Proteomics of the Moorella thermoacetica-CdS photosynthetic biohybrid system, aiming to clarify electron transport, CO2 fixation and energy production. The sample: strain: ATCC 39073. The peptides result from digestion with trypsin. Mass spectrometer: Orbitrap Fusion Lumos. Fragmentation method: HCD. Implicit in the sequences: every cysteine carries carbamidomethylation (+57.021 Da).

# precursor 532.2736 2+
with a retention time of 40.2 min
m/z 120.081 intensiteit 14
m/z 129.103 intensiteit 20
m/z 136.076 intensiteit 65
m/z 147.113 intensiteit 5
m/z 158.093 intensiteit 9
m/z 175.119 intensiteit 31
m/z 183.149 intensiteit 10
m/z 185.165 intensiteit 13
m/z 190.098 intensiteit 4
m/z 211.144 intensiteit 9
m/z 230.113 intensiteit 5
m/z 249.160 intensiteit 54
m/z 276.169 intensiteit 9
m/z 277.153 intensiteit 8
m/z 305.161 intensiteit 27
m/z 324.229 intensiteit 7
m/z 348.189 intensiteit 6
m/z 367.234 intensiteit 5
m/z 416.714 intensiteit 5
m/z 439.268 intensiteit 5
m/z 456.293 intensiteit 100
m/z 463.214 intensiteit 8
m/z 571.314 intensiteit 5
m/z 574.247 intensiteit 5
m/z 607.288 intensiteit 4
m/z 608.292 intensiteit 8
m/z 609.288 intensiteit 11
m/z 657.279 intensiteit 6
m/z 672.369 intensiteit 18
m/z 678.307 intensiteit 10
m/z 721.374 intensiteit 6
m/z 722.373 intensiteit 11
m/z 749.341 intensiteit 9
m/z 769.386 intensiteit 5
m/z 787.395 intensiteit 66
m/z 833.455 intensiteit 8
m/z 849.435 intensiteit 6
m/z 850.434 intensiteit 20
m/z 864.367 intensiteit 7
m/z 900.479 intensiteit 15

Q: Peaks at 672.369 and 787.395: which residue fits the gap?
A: They sit 115.026 apart, and that matches aspartate (D) (residue mass 115.027).

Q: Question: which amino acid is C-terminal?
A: Arginine, symbol R.

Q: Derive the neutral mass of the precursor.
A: 1062.533 Da, the result of (m/z minus 1.00728) times 2.

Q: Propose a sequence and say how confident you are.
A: YLDTDPALR
Confidence in the match: confident, 99%

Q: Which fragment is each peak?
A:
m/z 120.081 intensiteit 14 n/a
m/z 129.103 intensiteit 20 n/a
m/z 136.076 intensiteit 65 immonium Y
m/z 147.113 intensiteit 5 n/a
m/z 158.093 intensiteit 9 y1-NH3
m/z 175.119 intensiteit 31 y1
m/z 183.149 intensiteit 10 n/a
m/z 185.165 intensiteit 13 n/a
m/z 190.098 intensiteit 4 n/a
m/z 211.144 intensiteit 9 n/a
m/z 230.113 intensiteit 5 n/a
m/z 249.160 intensiteit 54 a2
m/z 276.169 intensiteit 9 n/a
m/z 277.153 intensiteit 8 b2
m/z 305.161 intensiteit 27 n/a
m/z 324.229 intensiteit 7 n/a
m/z 348.189 intensiteit 6 n/a
m/z 367.234 intensiteit 5 n/a
m/z 416.714 intensiteit 5 n/a
m/z 439.268 intensiteit 5 y4-NH3
m/z 456.293 intensiteit 100 y4
m/z 463.214 intensiteit 8 n/a
m/z 571.314 intensiteit 5 n/a
m/z 574.247 intensiteit 5 n/a
m/z 607.288 intensiteit 4 n/a
m/z 608.292 intensiteit 8 n/a
m/z 609.288 intensiteit 11 n/a
m/z 657.279 intensiteit 6 n/a
m/z 672.369 intensiteit 18 y6
m/z 678.307 intensiteit 10 n/a
m/z 721.374 intensiteit 6 n/a
m/z 722.373 intensiteit 11 n/a
m/z 749.341 intensiteit 9 n/a
m/z 769.386 intensiteit 5 y7-H2O
m/z 787.395 intensiteit 66 y7
m/z 833.455 intensiteit 8 n/a
m/z 849.435 intensiteit 6 n/a
m/z 850.434 intensiteit 20 n/a
m/z 864.367 intensiteit 7 n/a
m/z 900.479 intensiteit 15 y8

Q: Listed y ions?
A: y1, y4, y6, y7 and y8.

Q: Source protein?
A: Arginine--tRNA ligase (argS, Q2RFU7), residues 225 to 233; the same sequence is also encoded elsewhere (other genes: 1).